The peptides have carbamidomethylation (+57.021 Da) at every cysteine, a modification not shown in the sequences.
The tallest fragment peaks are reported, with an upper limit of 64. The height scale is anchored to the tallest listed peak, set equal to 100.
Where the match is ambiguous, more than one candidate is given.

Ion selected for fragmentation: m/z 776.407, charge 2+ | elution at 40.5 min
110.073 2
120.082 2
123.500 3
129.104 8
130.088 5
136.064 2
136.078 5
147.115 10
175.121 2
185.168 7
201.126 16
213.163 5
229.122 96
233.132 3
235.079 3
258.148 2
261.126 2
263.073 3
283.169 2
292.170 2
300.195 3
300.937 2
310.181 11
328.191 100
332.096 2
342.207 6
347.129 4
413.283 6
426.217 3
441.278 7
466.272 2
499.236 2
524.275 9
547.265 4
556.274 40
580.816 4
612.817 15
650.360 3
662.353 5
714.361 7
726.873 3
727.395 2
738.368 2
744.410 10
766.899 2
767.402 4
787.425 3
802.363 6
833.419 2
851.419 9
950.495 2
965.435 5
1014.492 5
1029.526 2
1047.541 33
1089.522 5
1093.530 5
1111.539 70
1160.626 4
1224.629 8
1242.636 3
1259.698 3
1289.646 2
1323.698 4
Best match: VEVLPYHTM[+15.9949]GVYK
Posterior probability: 0.99
Chemical formula: C72H110N16O20S; Calculated monoisotopic mass: 1550.7803 Da; Explained intensity: 91%; Protein: Pyruvate formate-lyase-activating enzyme (pflA, A0A1D2L398); Location: 203-215; Observed mass: 1550.799 Da; Residues whose order the peaks leave open: T8-M9, G10-V11
Assigned peaks: imm H at 110.073; y1-H2O+ at 129.104; y1-NH3+ at 130.088; imm Y at 136.078; y1+ at 147.115; int(VL-CO) at 185.168; a2+ at 201.126; int(VL) at 213.163; b2+ at 229.122; int(PY-CO) at 233.132; int(PY) at 261.126; y2-H2O+ at 292.170; a3+ at 300.195; y2+ at 310.181; b3+ at 328.191; int(EVL) at 342.207; a4+ at 413.283; y7++ at 426.217; b4+ at 441.278; y4+ at 466.272; y8-NH3++ at 499.236; y9-CH4SO++ at 524.275; y9-H2O++ at 547.265; y9++ at 556.274; y10-CH4SO++ at 580.816; y10++ at 612.817; y6-CH4SO+ at 650.360; y11++ at 662.353; y6+ at 714.361; y12++ at 726.873; p-CH4SO++ at 744.410; p-H2O++ at 767.402; y7-CH4SO+ at 787.425; y7+ at 851.419; y8+ at 1014.492; y9-CH4SO+ at 1047.541; y9-H2O+ at 1093.530; y9+ at 1111.539; y10-CH4SO+ at 1160.626; y10+ at 1224.629; b11+ at 1242.636; y11-CH4SO+ at 1259.698; y11+ at 1323.698

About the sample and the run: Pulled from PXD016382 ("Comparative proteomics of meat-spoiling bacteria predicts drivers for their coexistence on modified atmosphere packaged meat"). Proteolysis was carried out with trypsin. Fragmentation: HCD; instrument: Q Exactive HF-X.